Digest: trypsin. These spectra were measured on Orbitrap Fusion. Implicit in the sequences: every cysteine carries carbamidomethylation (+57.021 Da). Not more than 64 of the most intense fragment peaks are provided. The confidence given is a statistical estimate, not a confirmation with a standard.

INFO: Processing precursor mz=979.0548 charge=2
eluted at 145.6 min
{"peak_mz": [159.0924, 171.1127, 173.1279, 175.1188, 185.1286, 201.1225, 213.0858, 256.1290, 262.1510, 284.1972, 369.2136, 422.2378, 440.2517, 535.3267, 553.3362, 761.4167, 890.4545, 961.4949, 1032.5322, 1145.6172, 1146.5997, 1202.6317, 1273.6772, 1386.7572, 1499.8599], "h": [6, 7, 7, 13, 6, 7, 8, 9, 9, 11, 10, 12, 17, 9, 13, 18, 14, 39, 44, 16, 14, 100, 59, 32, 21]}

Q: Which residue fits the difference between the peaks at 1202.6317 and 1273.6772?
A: A difference of 71.0455 is observed; it matches alanine (A), residue mass 71.0371.

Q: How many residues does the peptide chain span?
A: Residues: 20.

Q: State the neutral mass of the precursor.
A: 1956.095 Da, calculated as (m/z − 1.00728) × 2.

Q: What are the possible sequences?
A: ASVSLILAGLAAEGETLVSR
Estimated confidence: confident

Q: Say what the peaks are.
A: y12 (1202.6317) | y13 (1273.6772) | y10 (1032.5322) | y9 (961.4949) | y14 (1386.7572) | y7 (761.4167) | b5-H2O (440.2517) | y11 (1145.6172) | y8 (890.4545) | b6-H2O (553.3362) | y1 (175.1188) | y2 (262.1510) | internal SL (201.1225) | internal SL-CO (173.1279) | internal GL (171.1127) | internal LA (185.1286)